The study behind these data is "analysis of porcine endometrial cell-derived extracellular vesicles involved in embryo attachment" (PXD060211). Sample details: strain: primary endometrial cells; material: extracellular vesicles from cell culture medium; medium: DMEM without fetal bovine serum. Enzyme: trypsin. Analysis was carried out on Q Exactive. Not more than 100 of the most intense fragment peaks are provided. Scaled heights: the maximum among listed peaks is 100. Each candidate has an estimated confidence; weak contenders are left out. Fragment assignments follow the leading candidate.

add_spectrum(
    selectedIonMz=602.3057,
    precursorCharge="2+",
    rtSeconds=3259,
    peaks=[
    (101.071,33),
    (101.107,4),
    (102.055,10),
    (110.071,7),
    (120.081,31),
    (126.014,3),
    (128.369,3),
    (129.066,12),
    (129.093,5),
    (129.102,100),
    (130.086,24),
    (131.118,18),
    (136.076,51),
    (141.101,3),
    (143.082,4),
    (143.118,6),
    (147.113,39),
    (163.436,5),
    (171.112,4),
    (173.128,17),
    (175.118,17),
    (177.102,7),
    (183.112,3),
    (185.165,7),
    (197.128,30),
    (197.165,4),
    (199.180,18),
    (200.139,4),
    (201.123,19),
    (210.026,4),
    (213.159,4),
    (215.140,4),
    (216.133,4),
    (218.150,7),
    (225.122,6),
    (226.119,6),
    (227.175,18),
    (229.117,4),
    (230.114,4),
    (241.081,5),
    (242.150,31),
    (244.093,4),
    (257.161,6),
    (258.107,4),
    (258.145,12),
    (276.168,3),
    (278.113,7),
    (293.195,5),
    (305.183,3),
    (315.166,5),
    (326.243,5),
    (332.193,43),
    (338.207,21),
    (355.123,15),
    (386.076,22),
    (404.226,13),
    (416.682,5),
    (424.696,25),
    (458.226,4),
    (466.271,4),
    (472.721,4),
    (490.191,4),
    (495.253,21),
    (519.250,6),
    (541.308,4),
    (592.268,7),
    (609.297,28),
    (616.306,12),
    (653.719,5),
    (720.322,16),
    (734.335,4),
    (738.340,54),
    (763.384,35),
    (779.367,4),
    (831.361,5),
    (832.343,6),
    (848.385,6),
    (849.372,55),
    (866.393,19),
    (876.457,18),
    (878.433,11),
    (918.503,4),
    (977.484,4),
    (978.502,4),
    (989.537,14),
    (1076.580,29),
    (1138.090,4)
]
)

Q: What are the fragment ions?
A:
mz,ion
147.113,y1 +K
332.193,y3 +GQ
495.253,y4 +Y
609.297,y5 +N
738.340,y6 +E
866.393,y7 +Q
225.122,b2 +(-17.03)-QI
338.207,b3 +L
466.271,b4 +Q
129.102,y1-H2O
130.086,y1-NH3
257.161,y2-H2O
258.145,y2-NH3
315.166,y3-NH3
592.268,y5-NH3
720.322,y6-H2O
848.385,y7-H2O
849.372,y7-NH3
424.696,y7-H2O++
197.128,a2
101.071,Q immonium
101.107,K immonium
102.055,E immonium
136.076,Y immonium

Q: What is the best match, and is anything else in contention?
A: (-17.03)-QILQENYGQK (prob. 0.99)

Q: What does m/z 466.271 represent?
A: The ion b4 gives the peak at m/z 466.271; it corresponds to the first 4 residues (QILQ), charge 1+.

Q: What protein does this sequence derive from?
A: Farnesyl pyrophosphate synthase (A0A481DNJ7), residues 352 to 361 (not unique: other genes encoding it, 1).

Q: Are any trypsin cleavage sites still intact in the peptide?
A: Zero.

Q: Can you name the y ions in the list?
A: y1, y3, y4, y5, y6 and y7.